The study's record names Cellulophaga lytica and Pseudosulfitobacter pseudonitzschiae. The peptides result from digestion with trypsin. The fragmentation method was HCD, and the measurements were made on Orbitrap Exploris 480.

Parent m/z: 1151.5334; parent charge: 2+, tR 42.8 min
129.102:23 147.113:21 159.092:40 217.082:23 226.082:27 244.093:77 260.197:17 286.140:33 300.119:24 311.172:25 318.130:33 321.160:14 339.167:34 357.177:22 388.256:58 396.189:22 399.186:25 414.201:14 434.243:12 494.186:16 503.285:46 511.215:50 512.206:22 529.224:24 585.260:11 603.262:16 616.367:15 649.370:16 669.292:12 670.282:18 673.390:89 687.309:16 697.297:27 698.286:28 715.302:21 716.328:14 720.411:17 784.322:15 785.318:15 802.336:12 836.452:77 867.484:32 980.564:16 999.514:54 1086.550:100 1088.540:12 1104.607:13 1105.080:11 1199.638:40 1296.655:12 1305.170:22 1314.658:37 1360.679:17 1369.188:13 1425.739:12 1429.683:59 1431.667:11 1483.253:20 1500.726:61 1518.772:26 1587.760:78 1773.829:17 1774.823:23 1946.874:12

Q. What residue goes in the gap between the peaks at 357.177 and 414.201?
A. Measured gap 57.024 versus residue mass 57.021: a match to glycine (G).

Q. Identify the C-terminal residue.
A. Lysine (K)

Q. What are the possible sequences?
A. ENLGDWSADDLSYYGLDGAIK, 99%

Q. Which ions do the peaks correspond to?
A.
y1-18 129.102
y1 147.113
immonium W 159.092
b2-18 226.082
b2 244.093
y2 260.197
int(LGD) 286.140
b3-18 339.167
b3 357.177
y4 388.256
b4-18 396.189
b4 414.201
y5 503.285
b5-18 511.215
b5-17 512.206
b5 529.224
y6 616.367
y7 673.390
a6 687.309
b6-18 697.297
b6-17 698.286
b6 715.302
b7-18 784.322
b7-17 785.318
b7 802.336
y8 836.452
y9 999.514
y10 1086.550
y11 1199.638
y12-18 1296.655
y12 1314.658
y13 1429.683
y14 1500.726
y15 1587.760
y16 1773.829
y16 isotope 1774.823

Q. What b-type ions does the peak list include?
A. b2, b3, b4, b5, b6 and b7.

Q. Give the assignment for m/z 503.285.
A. The peak at m/z 503.285 is y5: the last 5 residues (DGAIK), charge 1+.

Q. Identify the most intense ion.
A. The identity of the m/z 1086.550 peak is y10: the last 10 residues (SYYGLDGAIK), charge 1+.